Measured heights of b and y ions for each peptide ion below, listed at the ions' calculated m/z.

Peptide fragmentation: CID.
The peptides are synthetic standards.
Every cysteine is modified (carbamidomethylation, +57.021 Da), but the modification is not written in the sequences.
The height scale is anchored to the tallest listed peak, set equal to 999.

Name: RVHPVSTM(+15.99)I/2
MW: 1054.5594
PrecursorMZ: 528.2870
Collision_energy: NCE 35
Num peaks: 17
256.177 40 b2
279.137 120 y2
295.182 10 b5^2
338.698 20 b6^2
380.185 170 y3
389.222 60 b7^2
393.236 719 b3
450.236 30 y8^2
462.740 999 b8^2
467.217 150 y4
490.288 30 b4
589.357 410 b5
663.338 579 y6
676.389 80 b6
777.437 80 b7
800.397 40 y7
924.472 10 b8

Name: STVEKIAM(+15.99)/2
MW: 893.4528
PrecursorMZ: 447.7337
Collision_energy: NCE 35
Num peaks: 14
166.053 80 y1
189.087 310 b2
237.090 70 y2
288.155 40 b3
350.174 40 y3
353.694 420 y6^2
404.218 60 y7^2
417.198 100 b4
478.269 130 y4
545.293 40 b5
607.312 589 y5
658.377 100 b6
706.380 999 y6
729.414 180 b7

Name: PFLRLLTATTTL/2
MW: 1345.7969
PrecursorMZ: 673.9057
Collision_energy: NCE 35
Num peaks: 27
233.150 209 y2
245.128 70 b2
334.197 116 y3
358.213 116 b3
421.268 70 b7^2
435.245 186 y4
456.787 70 b8^2
495.303 23 y9^2
506.282 186 y5
507.311 325 b9^2
514.314 511 b4
551.845 70 y10^2
557.835 279 b10^2
607.330 395 y6
608.358 883 b11^2
625.379 46 y11^2
627.398 186 b5
720.414 46 y7
740.482 999 b6
833.498 46 y8
841.529 534 b7
912.567 929 b8
989.599 70 y9
1013.614 720 b9
1102.683 116 y10
1114.662 511 b10
1215.710 46 b11